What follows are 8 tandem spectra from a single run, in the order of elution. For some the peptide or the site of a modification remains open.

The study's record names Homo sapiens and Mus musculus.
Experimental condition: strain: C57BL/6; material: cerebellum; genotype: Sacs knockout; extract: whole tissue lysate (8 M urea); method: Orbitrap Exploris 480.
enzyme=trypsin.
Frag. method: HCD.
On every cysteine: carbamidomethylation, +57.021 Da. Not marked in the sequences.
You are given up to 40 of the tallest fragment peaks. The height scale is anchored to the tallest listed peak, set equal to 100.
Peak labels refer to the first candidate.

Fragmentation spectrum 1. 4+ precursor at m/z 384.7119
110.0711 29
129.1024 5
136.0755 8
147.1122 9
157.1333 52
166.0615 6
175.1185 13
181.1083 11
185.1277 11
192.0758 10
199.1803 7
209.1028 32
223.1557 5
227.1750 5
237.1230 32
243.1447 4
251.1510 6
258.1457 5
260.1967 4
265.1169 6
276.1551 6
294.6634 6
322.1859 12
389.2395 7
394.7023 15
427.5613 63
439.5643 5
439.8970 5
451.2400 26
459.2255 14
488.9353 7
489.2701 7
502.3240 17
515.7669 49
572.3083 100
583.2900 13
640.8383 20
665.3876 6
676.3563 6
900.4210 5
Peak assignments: 175.1185 -> y1 +R; 294.6634 -> y4++ +RQE; 394.7023 -> y6++ +AE; 459.2255 -> y7++ +E; 515.7669 -> y8++ +L; 572.3083 -> y9++ +L; 640.8383 -> y10++ +H; 427.5613 -> y10+++; 676.3563 -> y11++ +A; 451.2400 -> y11+++; 488.9353 -> y12+++ +L; 185.1277 -> b2 +AL; 900.4210 -> y7-NH3; 157.1333 -> a2; 181.1083 -> internal AH-CO; 199.1803 -> internal LL-CO; 209.1028 -> internal AH; 223.1557 -> internal HL-CO; 227.1750 -> internal LL; 251.1510 -> internal HL; 322.1859 -> internal LAH; 110.0711 -> immonium H; 489.2701 -> y12+++ isotope
Candidate sequences:
* ALAHLLEAERQER | very high, 99%
Modifications: none; Monoisotopic mass: 1534.8216 Da; Explained intensity: 77%; Cleavages seen: 9 of 12

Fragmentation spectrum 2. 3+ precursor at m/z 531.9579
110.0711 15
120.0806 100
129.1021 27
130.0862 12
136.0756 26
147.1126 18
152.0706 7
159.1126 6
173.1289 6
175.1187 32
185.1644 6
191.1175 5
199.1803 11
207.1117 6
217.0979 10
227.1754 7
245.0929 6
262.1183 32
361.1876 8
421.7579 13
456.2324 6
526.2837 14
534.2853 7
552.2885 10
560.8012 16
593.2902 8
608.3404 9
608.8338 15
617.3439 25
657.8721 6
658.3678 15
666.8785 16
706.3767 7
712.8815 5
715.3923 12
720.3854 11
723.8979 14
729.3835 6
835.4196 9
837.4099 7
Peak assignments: 175.1187 -> y1 +R; 421.7579 -> y7++; 560.8012 -> y9++ +YD; 617.3439 -> y10++ +L; 666.8785 -> y11++ +V; 723.8979 -> y12++ +N; 262.1183 -> b2 +FN; 361.1876 -> b3 +V; 552.2885 -> y9-NH3++; 608.3404 -> y10-H2O++; 608.8338 -> y10-NH3++; 657.8721 -> y11-H2O++; 658.3678 -> y11-NH3++; 715.3923 -> y12-NH3++; 245.0929 -> b2-NH3; 526.2837 -> parent-NH3+++; 120.0806 -> immonium F; 136.0756 -> immonium Y
Candidate sequences:
* FNVLYDRQGIGRR | very high, 99%
Modifications: none; Monoisotopic mass: 1592.8536 Da; Explained intensity: 65%; Cleavages seen: 6 of 12

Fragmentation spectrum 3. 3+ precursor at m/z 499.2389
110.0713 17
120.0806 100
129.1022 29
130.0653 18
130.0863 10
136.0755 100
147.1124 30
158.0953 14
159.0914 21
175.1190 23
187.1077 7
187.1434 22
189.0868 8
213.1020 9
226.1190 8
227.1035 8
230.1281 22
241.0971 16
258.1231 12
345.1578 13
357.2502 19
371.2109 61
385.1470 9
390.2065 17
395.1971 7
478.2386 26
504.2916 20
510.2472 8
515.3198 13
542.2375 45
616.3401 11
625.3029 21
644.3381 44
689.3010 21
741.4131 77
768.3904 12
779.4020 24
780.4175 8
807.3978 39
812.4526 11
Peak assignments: 175.1190 -> y1 +R; 542.2375 -> y4 +GM(ox)Y; 689.3010 -> y5 +F; 345.1578 -> y5++; 644.3381 -> b6; 807.3978 -> b7 +Y; 158.0953 -> y1-NH3; 478.2386 -> y4-CH4SO; 395.1971 -> b7-H2O++; 187.1434 -> a2; 616.3401 -> a6; 779.4020 -> a7; 120.0806 -> immonium F; 136.0755 -> immonium Y
Candidate sequences:
* TIRSEGYFGM(ox)YR | high, 90%
Modifications: oxidation on M10; Monoisotopic mass: 1494.6925 Da; Explained intensity: 50%; Cleavages seen: 4 of 11; Source protein: Mitochondrial glutamate carrier 1 (Slc25a22, Q9D6M3)

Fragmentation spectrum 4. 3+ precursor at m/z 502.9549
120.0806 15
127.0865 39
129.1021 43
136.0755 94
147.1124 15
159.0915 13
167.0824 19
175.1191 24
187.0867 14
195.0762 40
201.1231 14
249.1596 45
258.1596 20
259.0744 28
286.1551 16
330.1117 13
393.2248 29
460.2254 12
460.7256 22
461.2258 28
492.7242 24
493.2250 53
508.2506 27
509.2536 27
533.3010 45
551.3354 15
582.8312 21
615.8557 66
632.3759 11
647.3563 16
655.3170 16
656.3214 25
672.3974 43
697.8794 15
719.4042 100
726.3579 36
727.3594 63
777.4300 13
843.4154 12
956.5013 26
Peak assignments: 147.1124 -> y1 +K; 551.3354 -> y9++; 615.8557 -> y10++ +E; 672.3974 -> y11++ +L; 493.2250 -> b4; 129.1021 -> y1-H2O; 249.1596 -> a2; 136.0755 -> immonium Y
Candidate sequences:
* YLESRVEEIIKK | high, 90%
Modifications: none; Monoisotopic mass: 1505.8453 Da; Explained intensity: 31%; Cleavages seen: 5 of 11; Source protein: Protein phosphatase 1A (Ppm1a, P49443)

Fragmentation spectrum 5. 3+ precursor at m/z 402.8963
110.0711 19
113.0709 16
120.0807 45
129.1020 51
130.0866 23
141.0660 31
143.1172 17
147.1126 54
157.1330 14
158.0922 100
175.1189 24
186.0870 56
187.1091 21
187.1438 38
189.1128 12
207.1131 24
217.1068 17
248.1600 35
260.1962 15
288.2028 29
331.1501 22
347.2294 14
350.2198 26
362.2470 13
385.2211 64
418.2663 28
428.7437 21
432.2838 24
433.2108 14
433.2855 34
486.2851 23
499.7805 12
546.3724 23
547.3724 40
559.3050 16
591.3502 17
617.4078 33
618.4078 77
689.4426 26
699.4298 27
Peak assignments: 147.1126 -> y1 +K; 248.1600 -> y2 +T; 347.2294 -> y3 +V; 418.2663 -> y4 +A; 433.2108 -> b4; 129.1020 -> y1-H2O; 130.0866 -> y1-NH3; 187.1438 -> a2
Candidate sequences:
* TLM(ox)ALGSVAVTK | high, 90%
Modifications: oxidation on M3; Monoisotopic mass: 1205.6690 Da; Explained intensity: 22%; Cleavages seen: 5 of 11

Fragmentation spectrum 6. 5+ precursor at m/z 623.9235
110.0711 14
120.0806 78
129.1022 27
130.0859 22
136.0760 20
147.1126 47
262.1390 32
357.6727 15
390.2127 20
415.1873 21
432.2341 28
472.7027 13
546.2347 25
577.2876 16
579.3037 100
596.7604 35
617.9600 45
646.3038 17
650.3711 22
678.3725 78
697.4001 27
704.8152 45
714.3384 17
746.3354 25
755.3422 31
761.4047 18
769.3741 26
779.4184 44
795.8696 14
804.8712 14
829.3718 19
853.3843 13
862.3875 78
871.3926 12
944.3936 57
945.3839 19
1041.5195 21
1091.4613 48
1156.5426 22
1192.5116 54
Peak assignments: 646.3038 -> y11++; 769.3741 -> y21+++; 697.4001 -> b6; 110.0711 -> immonium H; 136.0760 -> immonium Y
Candidate sequences:
* RLLEQGITGPEGHVLSHPEEVEAEAVYR | low, 50%

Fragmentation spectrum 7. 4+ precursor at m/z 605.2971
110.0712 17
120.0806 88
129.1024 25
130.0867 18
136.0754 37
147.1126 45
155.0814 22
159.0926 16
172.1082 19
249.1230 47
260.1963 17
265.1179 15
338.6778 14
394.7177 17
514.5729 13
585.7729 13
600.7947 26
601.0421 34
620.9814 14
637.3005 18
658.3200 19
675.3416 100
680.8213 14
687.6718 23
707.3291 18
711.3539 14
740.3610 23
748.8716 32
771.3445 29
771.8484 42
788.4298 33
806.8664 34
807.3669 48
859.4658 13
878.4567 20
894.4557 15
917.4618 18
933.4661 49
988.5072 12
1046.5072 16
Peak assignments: 147.1126 -> y1 +K; 675.3416 -> y6; 788.4298 -> y7 +L; 394.7177 -> y7++; 859.4658 -> y8 +A; 988.5072 -> y9 +E; 748.8716 -> y13++; 620.9814 -> y16+++ +NHI; 687.6718 -> y18+++ +AE; 711.3539 -> y19+++ +A; 740.3610 -> y20+++ +S; 129.1024 -> y1-H2O; 130.0867 -> y1-NH3; 658.3200 -> y6-NH3; 585.7729 -> b11-H2O++; 707.3291 -> b13-NH3++; 771.8484 -> b14-NH3++; 806.8664 -> b15-H2O++; 807.3669 -> b15-NH3++; 172.1082 -> a2; 600.7947 -> parent-H2O++++; 601.0421 -> parent-NH3++++; 110.0712 -> immonium H
Candidate sequences:
* QASAAENHIHELEEALAGERDK | high, 90%
Modifications: none; Monoisotopic mass: 2417.1571 Da; Explained intensity: 59%; Cleavages seen: 10 of 21; Source protein: Lamin-B2 (Lmnb2, P21619)

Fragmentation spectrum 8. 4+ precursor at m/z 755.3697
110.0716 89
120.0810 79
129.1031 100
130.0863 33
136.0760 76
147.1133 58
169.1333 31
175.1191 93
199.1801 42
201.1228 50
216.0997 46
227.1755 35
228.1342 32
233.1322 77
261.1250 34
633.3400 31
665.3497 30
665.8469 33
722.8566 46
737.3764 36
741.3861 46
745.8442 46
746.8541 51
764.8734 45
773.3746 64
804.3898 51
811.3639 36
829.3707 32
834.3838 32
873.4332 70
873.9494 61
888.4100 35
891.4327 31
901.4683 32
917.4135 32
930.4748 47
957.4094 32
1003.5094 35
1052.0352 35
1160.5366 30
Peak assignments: 175.1191 -> y1 +R; 665.3497 -> y12++; 722.8566 -> y13++ +D; 773.3746 -> y14++ +T; 873.4332 -> y16++ +SI; 1003.5094 -> y18++ +FL; 1052.0352 -> y19++ +P; 261.1250 -> b2 +M(ox)L; 633.3400 -> y12-CH4SO++; 764.8734 -> y14-NH3++; 233.1322 -> a2; 120.0810 -> immonium F; 136.0760 -> immonium Y; 665.8469 -> y12++ isotope
Candidate sequences:
* M(ox)LSGGFGYSPFLSITDGNM(ox)PATRPASRR | high, 90%
Modifications: oxidation on M1 and oxidation on M19; Monoisotopic mass: 3017.4488 Da; Explained intensity: 40%; Cleavages seen: 8 of 27; Source protein: Myeloid leukemia factor 2 (Mlf2, Q99KX1)